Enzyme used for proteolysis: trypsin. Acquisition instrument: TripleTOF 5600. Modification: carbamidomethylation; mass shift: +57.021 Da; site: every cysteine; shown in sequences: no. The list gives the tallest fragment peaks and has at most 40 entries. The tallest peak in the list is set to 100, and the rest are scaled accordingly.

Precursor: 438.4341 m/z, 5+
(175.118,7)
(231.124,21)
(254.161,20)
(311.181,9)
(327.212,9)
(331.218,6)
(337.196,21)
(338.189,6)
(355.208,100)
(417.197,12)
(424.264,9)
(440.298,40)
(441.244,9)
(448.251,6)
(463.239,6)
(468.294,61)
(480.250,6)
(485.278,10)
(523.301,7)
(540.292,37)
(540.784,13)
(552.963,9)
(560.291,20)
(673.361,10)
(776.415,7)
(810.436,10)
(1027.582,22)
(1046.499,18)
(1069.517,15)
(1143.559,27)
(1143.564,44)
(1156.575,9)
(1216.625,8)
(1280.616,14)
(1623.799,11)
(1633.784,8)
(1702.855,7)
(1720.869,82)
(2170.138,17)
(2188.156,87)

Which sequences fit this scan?
RPTLPTNKHPSASM[Oxidation]PPERR
Reliability: 99%

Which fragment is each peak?
175.118 y1; 331.218 y2; 480.250 y8++; 1046.499 y9; 1143.559 y10; 1280.616 y11; 1623.799 y14; 1720.869 y15; 254.161 b2; 355.208 b3; 468.294 b4; 523.301 b9++; 540.292 y4-NH3; 1216.625 y11-CH4SO; 1702.855 y15-H2O; 337.196 b3-H2O; 338.189 b3-NH3; 1027.582 b9-H2O; 327.212 a3; 440.298 a4; 441.244 int(PTNK)

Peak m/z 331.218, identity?
m/z 331.218 is identified as y2, representing the last 2 residues (RR), charge 1+.

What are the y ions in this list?
y1, y2, y8, y9, y10, y11, y14 and y15.

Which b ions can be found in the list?
b2, b3, b4 and b9.

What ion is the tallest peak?
The m/z 355.208 peak is b3, meaning the first 3 residues (RPT), charge 1+.